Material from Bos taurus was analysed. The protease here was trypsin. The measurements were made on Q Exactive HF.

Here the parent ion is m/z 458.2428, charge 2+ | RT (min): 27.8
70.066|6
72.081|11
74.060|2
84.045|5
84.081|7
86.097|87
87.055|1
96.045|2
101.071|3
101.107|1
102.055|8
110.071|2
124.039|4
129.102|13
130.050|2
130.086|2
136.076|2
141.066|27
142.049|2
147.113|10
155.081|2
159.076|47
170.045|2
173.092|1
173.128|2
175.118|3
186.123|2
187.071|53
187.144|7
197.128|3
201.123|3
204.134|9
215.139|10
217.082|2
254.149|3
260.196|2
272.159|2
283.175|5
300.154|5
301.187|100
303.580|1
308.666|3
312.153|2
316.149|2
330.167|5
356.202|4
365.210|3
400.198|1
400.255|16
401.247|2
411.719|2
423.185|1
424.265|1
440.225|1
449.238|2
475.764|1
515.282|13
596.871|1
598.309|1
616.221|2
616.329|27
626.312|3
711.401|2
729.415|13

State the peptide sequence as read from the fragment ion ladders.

Precursor: m/z 458.2428; charge: 2+; neutral mass: 914.471 Da.

For the y series, read from the C-terminus and start from water plus a proton (19.018):
y1 147.113: +128.095 = K
y2 204.134: +57.021 = G
y3 301.187: +97.053 = P
y4 400.255: +99.068 = V
y5 515.282: +115.027 = D
y6 616.329: +101.047 = T
y7 729.415: +113.086 = L/I
MH+ - last y ion: 186.06 = a gap that may be W, or A + D, or E + G (this step gives no order)

b ions in order from the N-terminus, measured from a proton (1.007):
b 187.071: +186.064 = a gap that may be W, or A + D, or E + G (this step gives no order)
b 300.154: +113.083 = L/I

These singly charged ions give only part of the sequence: [186.064 Da]LTDVPGK. I and L are not distinguished.

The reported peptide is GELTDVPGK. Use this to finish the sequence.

- GE: calculated 186.064, observed 186.064
Total: 914.471 Da calculated, 914.471 Da from the precursor.

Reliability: very high, 99%
Identified fragments: 301.187 = y3, 86.097 = imm(L/I), 187.071 = b2, 159.076 = a2, 616.329 = y6, 400.255 = y4, 515.282 = y5, 129.102 = y1-H2O, 729.415 = y7, 72.081 = imm(V), 215.139 = int(LT), 147.113 = y1, 204.134 = y2, 102.055 = imm(E), 84.081 = imm(K-NH3), 187.144 = int(LT-CO), 70.066 = imm(P), 84.045 = imm(E-H2O), 300.154 = b3, 283.175 = y3-H2O, 330.167 = int(LTD), 356.202 = y7-H2O++, 197.128 = int(VP), 308.666 = y6++, 254.149 = int(VPG), 365.210 = y7++, 316.149 = int(TDV), 130.086 = y1-NH3, 312.153 = int(DVP), 711.401 = y7-H2O, 155.081 = int(PG), 217.082 = int(TD), 186.123 = y2-H2O, 449.238 = precursor-H2O++, 272.159 = a3, 74.060 = imm(T), 101.107 = imm(K)